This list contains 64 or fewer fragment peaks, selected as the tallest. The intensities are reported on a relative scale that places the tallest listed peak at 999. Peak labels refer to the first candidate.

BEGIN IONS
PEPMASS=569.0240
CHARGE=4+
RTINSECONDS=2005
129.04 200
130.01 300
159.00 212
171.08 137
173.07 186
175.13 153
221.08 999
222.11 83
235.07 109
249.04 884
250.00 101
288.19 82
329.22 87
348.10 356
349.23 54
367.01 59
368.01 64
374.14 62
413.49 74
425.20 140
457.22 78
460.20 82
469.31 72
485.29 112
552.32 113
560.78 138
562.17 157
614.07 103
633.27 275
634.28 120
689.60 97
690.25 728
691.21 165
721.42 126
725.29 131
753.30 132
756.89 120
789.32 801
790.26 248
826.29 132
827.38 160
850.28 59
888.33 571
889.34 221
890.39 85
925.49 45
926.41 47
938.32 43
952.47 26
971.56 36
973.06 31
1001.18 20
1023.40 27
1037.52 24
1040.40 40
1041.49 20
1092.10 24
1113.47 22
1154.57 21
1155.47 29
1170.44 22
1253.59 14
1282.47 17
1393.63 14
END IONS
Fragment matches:
- y1 +R, 175.13
- y2 +L, 288.19
- y3 +H, 425.20
- y4 +H, 562.17
- y5 +Y, 725.29
- y6 +T, 826.29
- y6++, 413.49
- y7 +V, 925.49
- y8 +D, 1040.40
- y9 +N, 1154.57
- y10 +Q, 1282.47
- y12++ +TE, 756.89
- y13++ +W, 850.28
- y8-NH3, 1023.40
- b3-NH3, 374.14
- b4-H2O, 460.20
- a2, 235.07
- y10-NH3++ or y10-H2O++, 633.27
- imm. W, 159.00
- y8 isotope, 1041.49
Candidate peptides:
* FDKSPWTEQNDVTYHHLR (confidence 99%)
PTMs: none
Formula: C102H145N29O31
Share of listed intensity explained: 20%
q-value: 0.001
Measured neutral mass: 2272.067 Da
Stretches of unproven order: F1-P5, T7-E8

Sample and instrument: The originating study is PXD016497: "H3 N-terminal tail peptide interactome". Source species: Xenopus laevis. Recorded for this sample: material: egg extract; extract: biotinylated H3.3 N-terminal tail peptide pull-down, streptavidin beads. Protein digestion was performed with trypsin. The spectra come from Orbitrap Fusion, and fragmentation was by HCD. Expect fragment mass errors of up to 0.5 m/z.